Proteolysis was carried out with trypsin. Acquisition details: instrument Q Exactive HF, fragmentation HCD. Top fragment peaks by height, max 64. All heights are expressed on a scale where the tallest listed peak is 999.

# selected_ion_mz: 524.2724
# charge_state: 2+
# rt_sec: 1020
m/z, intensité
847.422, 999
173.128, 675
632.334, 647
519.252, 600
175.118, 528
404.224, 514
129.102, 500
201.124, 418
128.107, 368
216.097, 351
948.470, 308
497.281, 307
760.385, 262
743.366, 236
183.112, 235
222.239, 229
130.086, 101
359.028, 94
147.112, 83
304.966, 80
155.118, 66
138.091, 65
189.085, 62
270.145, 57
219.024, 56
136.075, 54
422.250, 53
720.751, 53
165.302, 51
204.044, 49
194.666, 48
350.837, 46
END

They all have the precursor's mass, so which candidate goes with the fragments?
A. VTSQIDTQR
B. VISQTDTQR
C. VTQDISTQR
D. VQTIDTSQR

A, i.e. VTSQIDTQR. Tally of matched b and y ions: 8 for A, 4 for B, 5 for C and 2 for D.

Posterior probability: 0.99
Peak annotations: a2 at 173.128, y1 at 175.118, b2-H2O at 183.112, TS internal at 189.085, b2 at 201.124, SQ internal at 216.097, b3-H2O at 270.145, y3 at 404.224, y4 at 519.252, y5 at 632.334, y6-NH3 at 743.366, y6 at 760.385, y7 at 847.422, y8 at 948.470